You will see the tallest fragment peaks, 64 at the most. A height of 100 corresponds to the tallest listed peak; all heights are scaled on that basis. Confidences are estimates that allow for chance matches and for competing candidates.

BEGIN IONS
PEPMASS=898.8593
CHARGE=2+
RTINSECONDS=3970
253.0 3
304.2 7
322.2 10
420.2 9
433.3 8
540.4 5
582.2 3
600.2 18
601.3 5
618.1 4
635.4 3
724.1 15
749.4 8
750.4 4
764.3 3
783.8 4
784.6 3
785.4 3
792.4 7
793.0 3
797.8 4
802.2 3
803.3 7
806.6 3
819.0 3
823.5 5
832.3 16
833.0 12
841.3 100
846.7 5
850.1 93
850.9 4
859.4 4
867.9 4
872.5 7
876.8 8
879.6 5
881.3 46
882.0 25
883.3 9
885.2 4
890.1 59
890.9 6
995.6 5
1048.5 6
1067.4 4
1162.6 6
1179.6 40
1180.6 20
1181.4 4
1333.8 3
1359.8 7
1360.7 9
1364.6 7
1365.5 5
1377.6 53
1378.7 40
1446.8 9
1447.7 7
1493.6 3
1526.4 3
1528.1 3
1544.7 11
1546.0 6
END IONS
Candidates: unknown
Neutral mass: 1795.704 Da

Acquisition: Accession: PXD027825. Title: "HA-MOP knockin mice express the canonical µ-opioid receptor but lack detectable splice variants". The sample is from Mus musculus. Experimental condition: material: brain HA immunoprecipitate, HA-MOP gel band; genotype: HA-MOP knock-in (HA-tagged Oprm1); treatment: fentanyl; dose: 300 µg/kg i.p; time: 15 min; extract: anti-HA immunoprecipitation, in-gel tryptic digest. The digesting enzyme was trypsin. How were the spectra acquired? On LTQ Orbitrap Velos, using CID. Low-resolution MS/MS; allow 0.5 m/z on fragment masses.